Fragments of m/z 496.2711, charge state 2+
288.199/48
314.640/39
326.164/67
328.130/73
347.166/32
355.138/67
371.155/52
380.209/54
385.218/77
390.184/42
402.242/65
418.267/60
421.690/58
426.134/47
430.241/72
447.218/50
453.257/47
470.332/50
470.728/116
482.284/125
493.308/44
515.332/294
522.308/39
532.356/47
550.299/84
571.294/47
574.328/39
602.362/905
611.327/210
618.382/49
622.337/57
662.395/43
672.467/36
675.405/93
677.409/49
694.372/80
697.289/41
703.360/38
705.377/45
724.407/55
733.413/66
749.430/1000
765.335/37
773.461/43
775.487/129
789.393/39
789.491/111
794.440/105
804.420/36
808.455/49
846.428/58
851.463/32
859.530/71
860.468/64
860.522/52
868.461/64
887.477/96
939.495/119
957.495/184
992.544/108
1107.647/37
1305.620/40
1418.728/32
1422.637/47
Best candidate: NQFSLNLR (confidence 99%)
Elemental formula: C43H70N14O13; Error: +3.0 ppm; Explained intensity: 42%; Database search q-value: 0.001; Protein's organism: Homo sapiens; Precursor neutral mass: 990.528 Da; Residues whose order the peaks leave open: N1-Q2, L7-R8
Fragment annotation: y2 288.199, y3-NH3 385.218, b3 390.184, y3 402.242, y7-H2O^2 430.241, y4 515.332, y5 602.362, y6 749.430, y7-NH3 860.468

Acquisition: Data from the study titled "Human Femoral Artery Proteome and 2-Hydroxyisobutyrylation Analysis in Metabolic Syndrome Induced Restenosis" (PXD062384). The sample originates from Homo sapiens. Proteins were subjected to digestion with trypsin. Which instrument? timsTOF Pro. The software merged each recognised isotope cluster into one peak at charge 1.